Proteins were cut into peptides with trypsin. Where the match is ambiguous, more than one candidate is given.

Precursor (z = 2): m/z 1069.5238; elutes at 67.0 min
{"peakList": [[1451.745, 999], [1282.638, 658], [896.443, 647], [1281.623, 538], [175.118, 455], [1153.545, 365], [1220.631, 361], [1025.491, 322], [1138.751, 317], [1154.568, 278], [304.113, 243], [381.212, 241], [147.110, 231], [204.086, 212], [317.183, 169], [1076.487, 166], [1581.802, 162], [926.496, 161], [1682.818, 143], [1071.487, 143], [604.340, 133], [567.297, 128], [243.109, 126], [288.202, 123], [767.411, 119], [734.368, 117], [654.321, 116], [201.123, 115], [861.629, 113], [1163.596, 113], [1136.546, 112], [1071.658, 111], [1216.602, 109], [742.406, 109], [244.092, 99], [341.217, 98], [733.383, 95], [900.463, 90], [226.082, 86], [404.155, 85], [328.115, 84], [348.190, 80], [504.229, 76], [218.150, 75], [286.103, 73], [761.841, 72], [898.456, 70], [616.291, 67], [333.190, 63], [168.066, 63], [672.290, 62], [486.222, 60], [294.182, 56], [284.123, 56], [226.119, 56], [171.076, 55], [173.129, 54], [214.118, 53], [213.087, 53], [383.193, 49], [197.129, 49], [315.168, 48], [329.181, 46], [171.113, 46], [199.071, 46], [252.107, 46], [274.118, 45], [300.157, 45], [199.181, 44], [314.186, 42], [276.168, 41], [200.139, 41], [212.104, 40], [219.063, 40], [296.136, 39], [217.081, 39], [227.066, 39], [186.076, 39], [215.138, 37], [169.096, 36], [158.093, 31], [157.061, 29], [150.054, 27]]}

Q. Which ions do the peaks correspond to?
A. 175.118 y1; 276.168 y2; 604.340 y5; 733.383 y6; 896.443 y7; 1025.491 y8; 1153.545 y9; 1451.745 y12; 214.118 b2; 158.093 y1-NH3; 300.157 int(EGI); 329.181 int(TNL)

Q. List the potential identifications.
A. VNQDTEGIKQEYETNLTR
Estimated probability: 99%
Other possibilities: none found

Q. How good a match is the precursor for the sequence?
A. The calculated m/z equals 1069.5216; accordingly, the error equals +2.0 ppm.

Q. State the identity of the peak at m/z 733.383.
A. mz=733.383; ion=y6; description=the last 6 residues (ETNLTR), charge 1+

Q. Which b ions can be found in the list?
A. b2.